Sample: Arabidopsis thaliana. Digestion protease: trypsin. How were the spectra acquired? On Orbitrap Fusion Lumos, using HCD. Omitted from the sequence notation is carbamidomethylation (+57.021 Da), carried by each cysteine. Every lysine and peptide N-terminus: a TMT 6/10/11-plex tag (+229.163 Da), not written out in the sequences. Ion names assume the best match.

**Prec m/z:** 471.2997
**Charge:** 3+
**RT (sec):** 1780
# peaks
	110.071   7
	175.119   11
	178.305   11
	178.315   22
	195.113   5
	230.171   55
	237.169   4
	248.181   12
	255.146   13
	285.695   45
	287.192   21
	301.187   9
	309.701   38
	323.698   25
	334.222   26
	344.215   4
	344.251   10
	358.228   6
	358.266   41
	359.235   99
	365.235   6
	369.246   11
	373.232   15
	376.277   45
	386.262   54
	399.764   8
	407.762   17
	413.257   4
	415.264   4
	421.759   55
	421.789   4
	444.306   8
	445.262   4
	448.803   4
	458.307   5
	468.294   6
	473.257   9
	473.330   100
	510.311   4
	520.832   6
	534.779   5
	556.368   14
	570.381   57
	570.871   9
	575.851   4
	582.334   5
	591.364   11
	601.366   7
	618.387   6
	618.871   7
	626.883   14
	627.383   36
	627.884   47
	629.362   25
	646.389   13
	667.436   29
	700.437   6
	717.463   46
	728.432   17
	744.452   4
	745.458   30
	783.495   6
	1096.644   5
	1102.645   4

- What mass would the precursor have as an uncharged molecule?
  A neutral mass of 1410.877 Da follows from (m/z − 1.00728) × 3.

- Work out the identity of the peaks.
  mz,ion
230.17,cleaved tag
237.17,y2++
285.70,y3++
323.70,b3++
334.22,y4++
358.27,y1-H2O
373.23,b4++
376.28,y1
421.76,b5++
473.33,y2
570.38,y3
629.36,b3-NH3
646.39,b3
667.44,y4
717.46,a4
728.43,b4-NH3
745.46,b4

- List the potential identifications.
  RPYVPPPK
ID confidence: 0.99

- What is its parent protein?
  Protein TIC 62, chloroplastic (TIC62, Q8H0U5), residues 330 to 337; it is shared, with other genes numbering 4.

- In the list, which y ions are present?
  y1, y2, y3 and y4.